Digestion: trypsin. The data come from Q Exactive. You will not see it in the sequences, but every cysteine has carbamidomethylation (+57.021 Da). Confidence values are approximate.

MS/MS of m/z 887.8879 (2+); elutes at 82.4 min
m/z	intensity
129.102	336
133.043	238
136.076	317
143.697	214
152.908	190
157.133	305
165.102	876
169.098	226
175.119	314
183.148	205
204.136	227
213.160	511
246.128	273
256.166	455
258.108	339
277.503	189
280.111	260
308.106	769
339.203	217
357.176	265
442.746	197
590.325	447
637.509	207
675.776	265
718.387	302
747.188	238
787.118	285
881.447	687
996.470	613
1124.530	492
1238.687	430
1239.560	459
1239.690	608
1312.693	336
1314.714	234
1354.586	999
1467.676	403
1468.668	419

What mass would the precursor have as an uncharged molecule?
A neutral mass of 1773.761 Da follows from (m/z − 1.00728) × 2.

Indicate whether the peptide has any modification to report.
No.

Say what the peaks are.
{"175.119": "y1", "590.325": "y5", "718.387": "y6", "881.447": "y7", "996.470": "y8", "1124.530": "y9", "1239.560": "y10", "1354.586": "y11", "1467.676": "y12", "308.106": "b2", "280.111": "a2", "133.043": "Imm-C(cam)", "136.076": "Imm-Y", "1468.668": "y12 M+1"}

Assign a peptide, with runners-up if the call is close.
1) FCIDDQDYQNSLTR (near certain)

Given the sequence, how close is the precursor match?
m/z calculated: 887.8887. Resulting error: -0.9 ppm.

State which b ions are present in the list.
b2.

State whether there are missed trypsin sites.
Missed sites: 0.

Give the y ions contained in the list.
y1, y5, y6, y7, y8, y9, y10, y11 and y12.